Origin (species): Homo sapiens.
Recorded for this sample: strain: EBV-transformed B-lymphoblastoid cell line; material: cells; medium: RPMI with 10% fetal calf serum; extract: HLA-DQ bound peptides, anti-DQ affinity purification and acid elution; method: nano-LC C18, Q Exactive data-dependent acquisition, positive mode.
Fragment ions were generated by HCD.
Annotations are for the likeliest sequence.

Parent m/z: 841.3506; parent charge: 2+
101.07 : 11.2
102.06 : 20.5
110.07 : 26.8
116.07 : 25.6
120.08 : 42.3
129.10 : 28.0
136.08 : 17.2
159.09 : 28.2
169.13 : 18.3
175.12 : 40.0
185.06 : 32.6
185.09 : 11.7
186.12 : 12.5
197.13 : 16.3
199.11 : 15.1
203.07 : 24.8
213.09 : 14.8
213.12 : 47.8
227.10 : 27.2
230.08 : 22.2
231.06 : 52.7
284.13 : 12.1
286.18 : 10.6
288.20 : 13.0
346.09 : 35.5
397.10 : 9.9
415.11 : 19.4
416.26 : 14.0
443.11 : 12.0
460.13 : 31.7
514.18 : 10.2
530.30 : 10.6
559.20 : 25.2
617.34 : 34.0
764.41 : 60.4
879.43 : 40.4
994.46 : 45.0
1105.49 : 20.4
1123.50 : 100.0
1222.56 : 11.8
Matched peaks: 175.12 [y1] | 288.20 [y2] | 416.26 [y3] | 530.30 [y4] | 617.34 [y5] | 764.41 [y6] | 879.43 [y7] | 994.46 [y8] | 1123.50 [y9] | 1222.56 [y10] | 231.06 [b2] | 346.09 [b3] | 460.13 [b4] | 559.20 [b5] | 1105.49 [y9-H2O] | 443.11 [b4-NH3] | 203.07 [a2] | 230.08 [int(DN)] | 101.07 [immonium Q] | 102.06 [immonium E] | 120.08 [immonium F]
Hits:
#1 DDDNVEDDFSNQLR: 0.99
Cleavages seen: 12 of 13
Organism: Homo sapiens
Observed mass: 1680.687 Da
Order taken from the database: none